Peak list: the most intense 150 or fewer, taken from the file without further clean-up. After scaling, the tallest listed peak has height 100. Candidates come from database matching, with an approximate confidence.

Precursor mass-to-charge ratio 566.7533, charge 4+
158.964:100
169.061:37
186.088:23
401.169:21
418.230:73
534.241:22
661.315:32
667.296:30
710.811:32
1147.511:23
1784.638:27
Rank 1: GQGKNEETSGEGGEDKNEPSSK
Certainty: 90%
Chemical formula: C88H142N28O42; Theoretical neutral mass: 2262.9836 Da; Mass error: +0.2 ppm; Share of listed intensity explained: 65%; Cleavages seen: 6 of 21; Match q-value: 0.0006; Precursor neutral mass: 2262.984 Da
Assigned peaks: 418.230 y4, 661.315 y6, 1147.511 y11, 667.296 y13 2+, 710.811 y14 2+, 186.088 b2, 169.061 b2-NH3, 401.169 int. EPSS

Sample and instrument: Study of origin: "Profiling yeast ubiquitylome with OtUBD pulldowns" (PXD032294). Sample source (organism): Saccharomyces cerevisiae. The sample: material: whole cell lysate, affinity pulldown eluate; medium: YPD; time: mid-exponential phase. The digestion used trypsin. Instrument of acquisition: Q Exactive.